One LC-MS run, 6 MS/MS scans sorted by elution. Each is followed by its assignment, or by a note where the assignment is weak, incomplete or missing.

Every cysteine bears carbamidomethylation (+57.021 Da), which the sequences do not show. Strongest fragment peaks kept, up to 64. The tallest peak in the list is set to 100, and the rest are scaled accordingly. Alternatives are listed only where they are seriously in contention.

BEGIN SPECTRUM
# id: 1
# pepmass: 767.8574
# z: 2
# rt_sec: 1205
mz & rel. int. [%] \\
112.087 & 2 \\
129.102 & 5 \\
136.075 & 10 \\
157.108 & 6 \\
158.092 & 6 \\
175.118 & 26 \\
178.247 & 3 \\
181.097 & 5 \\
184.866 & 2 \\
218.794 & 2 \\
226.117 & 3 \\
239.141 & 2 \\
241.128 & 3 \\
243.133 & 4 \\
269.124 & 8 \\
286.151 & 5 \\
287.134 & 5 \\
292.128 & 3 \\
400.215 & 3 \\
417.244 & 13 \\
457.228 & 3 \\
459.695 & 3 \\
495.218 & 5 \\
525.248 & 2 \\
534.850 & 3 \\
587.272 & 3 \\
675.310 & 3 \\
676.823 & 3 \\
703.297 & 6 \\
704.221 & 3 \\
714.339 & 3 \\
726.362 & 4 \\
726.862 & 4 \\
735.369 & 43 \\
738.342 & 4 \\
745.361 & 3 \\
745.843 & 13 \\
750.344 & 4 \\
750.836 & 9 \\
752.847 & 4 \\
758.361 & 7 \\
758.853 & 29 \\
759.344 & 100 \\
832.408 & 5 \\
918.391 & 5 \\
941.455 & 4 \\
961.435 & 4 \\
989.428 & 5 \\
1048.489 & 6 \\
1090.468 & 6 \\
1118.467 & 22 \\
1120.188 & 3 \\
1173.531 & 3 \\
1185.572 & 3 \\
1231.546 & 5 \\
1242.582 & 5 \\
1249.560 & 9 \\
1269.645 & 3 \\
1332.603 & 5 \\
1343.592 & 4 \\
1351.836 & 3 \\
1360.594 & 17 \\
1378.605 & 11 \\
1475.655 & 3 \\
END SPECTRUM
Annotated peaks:
175.12: y1 +R
417.24: y3 +LE
832.41: y7
1048.49: y9 +SE
1249.56: y11 +SN
1378.61: y12 +E
286.15: b2 +RE
703.30: b6
918.39: b8 +TN
459.70: b8²⁺
989.43: b9 +A
495.22: b9²⁺
1118.47: b10 +E
1231.55: b11 +L
1360.59: b12 +E
157.11: y1-H2O
158.09: y1-NH3
287.13: y2-NH3
400.22: y3-NH3
714.34: y6-NH3
269.12: b2-NH3
961.44: a9
1090.47: a10
1332.60: a12
758.85: precursor-H2O²⁺
759.34: precursor-NH3²⁺
243.13: EL internal
112.09: imm R-NH3
Sequence: RESNSETNAELER
How sure: 99%
Molecular formula: C59H99N21O27 | Precursor error: -1.1 ppm | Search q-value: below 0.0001 | Neutral mass: 1533.700 Da | Residues the ladder does not order: S3-N4, S5-E6, T7-N8

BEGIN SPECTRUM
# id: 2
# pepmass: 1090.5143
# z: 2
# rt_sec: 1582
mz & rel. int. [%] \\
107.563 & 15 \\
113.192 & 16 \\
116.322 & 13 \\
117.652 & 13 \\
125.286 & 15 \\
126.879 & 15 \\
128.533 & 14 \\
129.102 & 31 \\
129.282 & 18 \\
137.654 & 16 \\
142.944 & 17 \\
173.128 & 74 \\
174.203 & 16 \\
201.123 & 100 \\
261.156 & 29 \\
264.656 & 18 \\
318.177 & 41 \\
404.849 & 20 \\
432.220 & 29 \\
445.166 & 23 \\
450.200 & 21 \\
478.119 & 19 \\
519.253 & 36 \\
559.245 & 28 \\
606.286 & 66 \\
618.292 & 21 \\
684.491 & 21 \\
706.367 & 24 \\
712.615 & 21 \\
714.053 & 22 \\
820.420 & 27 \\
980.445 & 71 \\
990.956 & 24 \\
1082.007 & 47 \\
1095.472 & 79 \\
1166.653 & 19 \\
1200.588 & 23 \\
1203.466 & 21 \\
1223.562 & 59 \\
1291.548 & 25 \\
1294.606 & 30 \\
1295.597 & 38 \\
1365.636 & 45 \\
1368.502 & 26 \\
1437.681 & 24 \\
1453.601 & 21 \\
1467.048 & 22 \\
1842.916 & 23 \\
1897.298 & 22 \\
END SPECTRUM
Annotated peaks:
261.16: y2 +NK
318.18: y3 +G
432.22: y4 +N
519.25: y5 +S
606.29: y6 +S
820.42: y8 +TL
980.45: y9 +C
1095.47: y10 +D
1223.56: y11 +K
1294.61: y12 +A
1365.64: y13 +A
201.12: b2 +SL
1200.59: b12
129.10: y1-H2O
173.13: a2
1082.01: precursor-NH3²⁺
445.17: NTND internal
Sequence: SLVNTNDAAAKDCTLSSNGNK
How sure: 99%
Molecular formula: C86H146N28O36S | Precursor error: -1.6 ppm | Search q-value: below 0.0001 | Neutral mass: 2179.014 Da | Residues the ladder does not order: S1-L2, V3-A8, T14-L15, N20-K21

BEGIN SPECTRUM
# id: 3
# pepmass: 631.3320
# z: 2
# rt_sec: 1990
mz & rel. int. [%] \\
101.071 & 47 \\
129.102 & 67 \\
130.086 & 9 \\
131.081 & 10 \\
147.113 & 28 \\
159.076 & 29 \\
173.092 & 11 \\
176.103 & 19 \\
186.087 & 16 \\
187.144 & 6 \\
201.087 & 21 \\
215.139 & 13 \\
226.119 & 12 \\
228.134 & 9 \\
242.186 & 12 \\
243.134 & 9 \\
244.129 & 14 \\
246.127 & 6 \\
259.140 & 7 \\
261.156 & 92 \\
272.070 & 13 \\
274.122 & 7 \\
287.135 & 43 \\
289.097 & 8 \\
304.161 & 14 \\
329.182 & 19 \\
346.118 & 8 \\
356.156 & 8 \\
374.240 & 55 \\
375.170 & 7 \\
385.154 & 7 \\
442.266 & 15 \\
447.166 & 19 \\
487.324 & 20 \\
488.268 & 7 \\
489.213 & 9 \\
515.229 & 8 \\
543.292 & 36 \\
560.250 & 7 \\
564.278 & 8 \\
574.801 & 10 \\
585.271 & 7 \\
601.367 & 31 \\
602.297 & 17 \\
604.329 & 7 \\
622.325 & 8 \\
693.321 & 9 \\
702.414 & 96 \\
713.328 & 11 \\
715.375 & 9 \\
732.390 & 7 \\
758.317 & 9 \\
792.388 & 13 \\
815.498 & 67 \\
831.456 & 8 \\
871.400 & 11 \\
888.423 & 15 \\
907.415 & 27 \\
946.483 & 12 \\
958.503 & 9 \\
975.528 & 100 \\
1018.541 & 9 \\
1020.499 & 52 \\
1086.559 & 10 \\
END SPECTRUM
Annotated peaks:
147.11: y1 +K
261.16: y2 +N
374.24: y3 +I
487.32: y4 +I
601.37: y5 +N
702.41: y6 +T
815.50: y7 +L
975.53: y8 +C
488.27: y8²⁺
159.08: b2 +TG
287.14: b3 +Q
447.17: b4 +C
560.25: b5 +L
888.42: b8 +TNI
129.10: y1-H2O
130.09: y1-NH3
244.13: y2-NH3
958.50: y8-NH3
1086.56: y9-NH3
543.29: y9-H2O²⁺
758.32: b7-NH3
871.40: b8-NH3
131.08: a2
259.14: a3
622.33: precursor-H2O²⁺
186.09: GQ internal
187.14: LT-CO internal
215.14: LT internal
228.13: NI internal
246.13: CL-CO internal
274.12: CL internal
289.10: QC internal
329.18: LTN internal
346.12: GQC internal
375.17: CLT internal
442.27: LTNI internal
489.21: CLTN internal
101.07: imm Q
Sequence: TGQCLTNIINK
How sure: 99%
Molecular formula: C52H92N16O18S | Precursor error: -0.1 ppm | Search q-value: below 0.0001 | Neutral mass: 1260.649 Da | Residues the ladder does not order: T1-G2
Likely co-fragmented peptide: LKLDVEYPER (2+), giving b2 242.19, y2 304.16, y4 564.28, y5 693.32, y6 792.39, y7 907.42, y8 1020.50

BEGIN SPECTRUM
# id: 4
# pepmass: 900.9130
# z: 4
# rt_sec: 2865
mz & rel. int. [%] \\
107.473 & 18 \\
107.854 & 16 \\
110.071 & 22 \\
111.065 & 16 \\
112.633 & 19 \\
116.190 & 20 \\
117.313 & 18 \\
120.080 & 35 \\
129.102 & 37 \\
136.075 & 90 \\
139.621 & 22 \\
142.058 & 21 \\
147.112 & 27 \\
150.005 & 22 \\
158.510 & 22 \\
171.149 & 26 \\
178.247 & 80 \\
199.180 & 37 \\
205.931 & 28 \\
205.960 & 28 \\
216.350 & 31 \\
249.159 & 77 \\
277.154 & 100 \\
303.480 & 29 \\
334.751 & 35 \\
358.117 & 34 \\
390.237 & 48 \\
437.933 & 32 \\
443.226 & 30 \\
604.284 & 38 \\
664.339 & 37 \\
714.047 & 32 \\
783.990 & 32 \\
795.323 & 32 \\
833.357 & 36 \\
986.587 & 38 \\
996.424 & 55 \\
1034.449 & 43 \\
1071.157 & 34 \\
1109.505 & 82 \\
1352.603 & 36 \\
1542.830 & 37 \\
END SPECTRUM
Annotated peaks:
604.28: y4
833.36: y7 +GGD
996.42: y8 +Y
1109.51: y9 +L
1071.16: y27³⁺
277.15: b2 +LY
390.24: b3 +L
249.16: a2
110.07: imm H
120.08: imm F
136.08: imm Y
Sequence: LYLLDTDNEM[+15.9949]NSEFDRPITHALYGGDWENR
How sure: 60%
Neutral mass: 3599.623 Da

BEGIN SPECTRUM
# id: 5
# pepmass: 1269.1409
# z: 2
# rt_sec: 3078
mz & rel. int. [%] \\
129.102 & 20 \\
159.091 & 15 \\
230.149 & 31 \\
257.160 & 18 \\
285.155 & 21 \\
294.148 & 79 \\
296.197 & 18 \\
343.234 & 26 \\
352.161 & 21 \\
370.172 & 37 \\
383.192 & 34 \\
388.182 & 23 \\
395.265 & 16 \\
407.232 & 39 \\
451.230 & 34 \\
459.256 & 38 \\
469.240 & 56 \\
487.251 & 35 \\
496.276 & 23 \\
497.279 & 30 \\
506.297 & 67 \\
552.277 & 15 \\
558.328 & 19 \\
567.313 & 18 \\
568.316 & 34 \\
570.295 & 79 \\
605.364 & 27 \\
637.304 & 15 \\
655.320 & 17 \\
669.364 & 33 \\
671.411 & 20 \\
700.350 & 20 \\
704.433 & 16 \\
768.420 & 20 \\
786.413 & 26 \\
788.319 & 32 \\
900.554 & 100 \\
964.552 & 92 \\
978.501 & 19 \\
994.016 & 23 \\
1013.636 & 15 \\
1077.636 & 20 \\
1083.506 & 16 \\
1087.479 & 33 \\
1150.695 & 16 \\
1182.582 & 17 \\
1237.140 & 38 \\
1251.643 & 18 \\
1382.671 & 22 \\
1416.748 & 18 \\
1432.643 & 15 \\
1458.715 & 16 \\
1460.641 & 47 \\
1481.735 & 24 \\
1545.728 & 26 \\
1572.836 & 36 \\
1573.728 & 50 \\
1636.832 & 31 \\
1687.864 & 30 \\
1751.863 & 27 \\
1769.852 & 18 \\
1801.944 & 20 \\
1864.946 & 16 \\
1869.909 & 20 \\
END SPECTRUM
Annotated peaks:
294.15: y2 +M[+15.9949]K
407.23: y3 +L
570.30: y4 +Y
669.36: y5 +V
964.55: y8 +PVV
1077.64: y9 +L
1416.75: y12 +SDH
1636.83: y14 +GY
1751.86: y15 +D
1864.95: y16 +L
388.18: b5
487.25: b6 +V
786.41: b8 +WL
1460.64: b14
1573.73: b15 +L
1769.85: b17 +PV
129.10: y1-H2O
230.15: y2-CH4SO
343.23: y3-CH4SO
506.30: y4-CH4SO
605.36: y5-CH4SO
704.43: y6-CH4SO
900.55: y8-CH4SO
1013.64: y9-CH4SO
1150.70: y10-CH4SO
1572.84: y14-CH4SO
1687.86: y15-CH4SO
370.17: b5-H2O
469.24: b6-H2O
655.32: b7-H2O
459.26: a6
1432.64: a14
1545.73: a15
1237.14: precursor-CH4SO²⁺
285.16: AGGV internal
296.20: PVV internal
395.27: PVVV internal
558.33: PVVVY internal
671.41: PVVVYL internal
159.09: imm W
Sequence: TTAGGVWLDGYSDHLPVVVYLM[+15.9949]K
How sure: 99%
Molecular formula: C117H177N27O34S | Precursor error: +0.0 ppm | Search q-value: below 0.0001 | Neutral mass: 2536.267 Da | Residues the ladder does not order: T1-G5, G10-Y11, S12-H14, P16-V17, M22-K23

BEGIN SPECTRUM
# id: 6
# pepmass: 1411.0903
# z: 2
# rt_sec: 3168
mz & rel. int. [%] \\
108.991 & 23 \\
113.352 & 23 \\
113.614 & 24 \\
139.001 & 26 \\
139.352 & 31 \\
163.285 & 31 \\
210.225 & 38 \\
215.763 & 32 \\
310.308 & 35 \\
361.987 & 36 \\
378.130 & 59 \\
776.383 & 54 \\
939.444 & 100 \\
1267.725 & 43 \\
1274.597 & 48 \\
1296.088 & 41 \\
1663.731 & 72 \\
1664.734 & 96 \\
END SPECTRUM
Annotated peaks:
776.38: y6
939.44: y7 +Y
1663.73: y12
378.13: b3 +FDD
1664.73: y12 13C
Sequence: FDDFYGYYSPWYYDYPHYGFR
How sure: 60%
Neutral mass: 2820.166 Da

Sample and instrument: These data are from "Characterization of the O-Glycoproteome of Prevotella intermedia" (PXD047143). This one is from Prevotella intermedia ATCC 25611 = DSM 20706. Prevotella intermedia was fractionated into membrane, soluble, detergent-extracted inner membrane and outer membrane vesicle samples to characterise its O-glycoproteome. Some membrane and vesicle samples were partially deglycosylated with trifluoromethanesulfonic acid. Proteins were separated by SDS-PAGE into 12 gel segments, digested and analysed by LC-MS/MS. Recorded for this sample: strain: ATCC 25611. The protease here was trypsin. For these measurements the instrument was Orbitrap Fusion Lumos.